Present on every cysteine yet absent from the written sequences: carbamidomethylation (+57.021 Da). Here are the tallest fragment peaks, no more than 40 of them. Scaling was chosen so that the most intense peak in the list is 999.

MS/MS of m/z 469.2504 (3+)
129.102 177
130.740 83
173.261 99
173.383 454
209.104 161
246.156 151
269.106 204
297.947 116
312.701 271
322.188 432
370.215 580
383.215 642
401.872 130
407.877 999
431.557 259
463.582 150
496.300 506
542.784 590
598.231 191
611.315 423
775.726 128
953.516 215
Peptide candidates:
#1 LAHMVDDKIHAR, 99%
PTMs: none
Chemical formula: C60H100N20O17S
Theoretical neutral mass: 1404.7296 Da
Backbone bonds with an ion: 9 of 11
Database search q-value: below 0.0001
Source protein: DNA-directed RNA polymerase subunit beta (rpoB, A0A0D8FWV3)
Location: 1032-1043
Measured neutral mass: 1404.729 Da
Order taken from the database: V5-D6, A11-R12
Ions assigned: y2 (246.156), y3 (383.215), y4 (496.300), y5^2 (312.701), y6^2 (370.215), y8 (953.516), y9^2 (542.784), y10^2 (611.315), y10^3 (407.877), y11^3 (431.557), b3 (322.188), internal-AH (209.104), internal-HM (269.106)

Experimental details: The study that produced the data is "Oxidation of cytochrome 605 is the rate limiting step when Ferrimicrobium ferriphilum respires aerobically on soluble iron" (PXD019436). Biological source: Ferrimicrobium acidiphilum DSM 19497. The sample: strain: DSM 19497; material: cells. Digestion: trypsin. Run on Orbitrap Fusion, fragmented with HCD.